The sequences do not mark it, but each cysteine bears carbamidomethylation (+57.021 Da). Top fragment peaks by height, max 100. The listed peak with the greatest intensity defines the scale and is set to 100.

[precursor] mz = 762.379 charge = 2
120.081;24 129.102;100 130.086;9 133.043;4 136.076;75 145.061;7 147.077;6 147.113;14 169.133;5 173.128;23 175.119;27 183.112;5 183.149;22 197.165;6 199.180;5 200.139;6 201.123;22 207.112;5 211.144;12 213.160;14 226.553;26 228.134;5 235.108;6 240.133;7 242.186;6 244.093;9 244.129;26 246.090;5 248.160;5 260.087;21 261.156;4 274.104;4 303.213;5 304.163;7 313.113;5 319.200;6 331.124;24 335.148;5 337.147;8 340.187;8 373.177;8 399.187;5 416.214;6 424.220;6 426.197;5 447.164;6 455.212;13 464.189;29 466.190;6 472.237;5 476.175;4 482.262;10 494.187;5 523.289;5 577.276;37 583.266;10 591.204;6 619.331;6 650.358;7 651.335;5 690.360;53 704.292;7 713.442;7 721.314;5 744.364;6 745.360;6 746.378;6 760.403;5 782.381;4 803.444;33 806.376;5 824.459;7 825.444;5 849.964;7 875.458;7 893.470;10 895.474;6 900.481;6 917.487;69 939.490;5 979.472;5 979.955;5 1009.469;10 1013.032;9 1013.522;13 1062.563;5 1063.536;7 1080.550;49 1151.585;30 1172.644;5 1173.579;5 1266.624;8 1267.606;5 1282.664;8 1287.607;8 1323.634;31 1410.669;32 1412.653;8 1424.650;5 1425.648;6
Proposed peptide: ISGDAYNLLICER [near certain]
Formula: C65H106N18O22S; Explained intensity: 51%; Bond coverage: 12 of 12; Source protein: nicotinate-nucleotide diphosphorylase (carboxylating) (Ferpe_1740, H9UE50); Position in protein: 80-92; Taxon: Fervidobacterium pennivorans; Measured neutral mass: 1522.743 Da
Annotation: 136.076 imm Y, 917.487 y(7), 690.360 y(5), 1080.550 y(8), 577.276 y(4), 803.444 y(6), 1410.669 y(12), 1323.634 y(11), 1151.585 y(9), 464.189 y(3), 175.119 y(1), 331.124 internal SGDA, 173.128 a(2), 201.123 b(2), 260.087 internal SGD, 244.093 internal GDA, 1266.624 y(10), 240.133 b(3)-H2O, 145.061 internal SG, 704.292 b(7)-NH3, 304.163 y(2), 447.164 y(3)-NH3, 235.108 internal AY, 200.139 internal NL-CO, 426.197 b(5)-H2O, 228.134 internal NL, 721.314 b(7), 183.112 b(2)-H2O, 207.112 internal AY-CO, 133.043 imm C(cam)

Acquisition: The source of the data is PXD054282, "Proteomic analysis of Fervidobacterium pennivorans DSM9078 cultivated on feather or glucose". Sample from Fervidobacterium pennivorans DSM 9078. The sample: strain: DSM 9078; genome: CP003260. The digest was prepared with trypsin. Spectrometer: Orbitrap Exploris 480.